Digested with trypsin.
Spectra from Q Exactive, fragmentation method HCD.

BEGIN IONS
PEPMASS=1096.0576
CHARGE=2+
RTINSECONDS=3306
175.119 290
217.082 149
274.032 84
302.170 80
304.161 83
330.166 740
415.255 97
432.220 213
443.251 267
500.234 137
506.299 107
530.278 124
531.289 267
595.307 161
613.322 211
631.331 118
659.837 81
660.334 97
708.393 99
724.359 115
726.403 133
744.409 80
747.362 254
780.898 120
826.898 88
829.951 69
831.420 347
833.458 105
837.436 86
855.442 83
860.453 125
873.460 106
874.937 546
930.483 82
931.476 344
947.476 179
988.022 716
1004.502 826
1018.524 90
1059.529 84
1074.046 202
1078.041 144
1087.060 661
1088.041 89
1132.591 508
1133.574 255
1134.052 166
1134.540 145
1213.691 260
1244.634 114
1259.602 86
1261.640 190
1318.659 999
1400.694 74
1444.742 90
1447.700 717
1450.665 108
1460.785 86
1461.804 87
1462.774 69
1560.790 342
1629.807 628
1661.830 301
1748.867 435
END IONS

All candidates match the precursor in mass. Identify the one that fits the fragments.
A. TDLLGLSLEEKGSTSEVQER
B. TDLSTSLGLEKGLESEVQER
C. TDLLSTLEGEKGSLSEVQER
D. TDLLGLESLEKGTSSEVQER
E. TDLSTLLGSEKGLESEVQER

C = TDLLSTLEGEKGSLSEVQER.

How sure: 0.99
Assignments: [(175.119, "y1"), (217.082, "b2"), (302.170, "a3"), (304.161, "y2"), (330.166, "b3"), (415.255, "a4"), (432.220, "y3"), (443.251, "b4"), (530.278, "b5"), (531.289, "y4"), (613.322, "b6-H2O"), (631.331, "b6"), (659.837, "y12^2"), (660.334, "y5"), (724.359, "y13^2"), (726.403, "b7-H2O"), (744.409, "b7"), (747.362, "y6"), (780.898, "y14^2"), (831.420, "y15^2"), (855.442, "b8-H2O"), (860.453, "y7"), (873.460, "b8"), (874.937, "y16^2"), (930.483, "b9"), (931.476, "y17^2"), (947.476, "y8"), (988.022, "y18^2"), (1004.502, "y9"), (1059.529, "b10"), (1087.060, "p-H2O^2"), (1132.591, "y10"), (1244.634, "b12"), (1261.640, "y11"), (1318.659, "y12"), (1444.742, "b14"), (1447.700, "y13"), (1560.790, "y14"), (1661.830, "y15"), (1748.867, "y16")]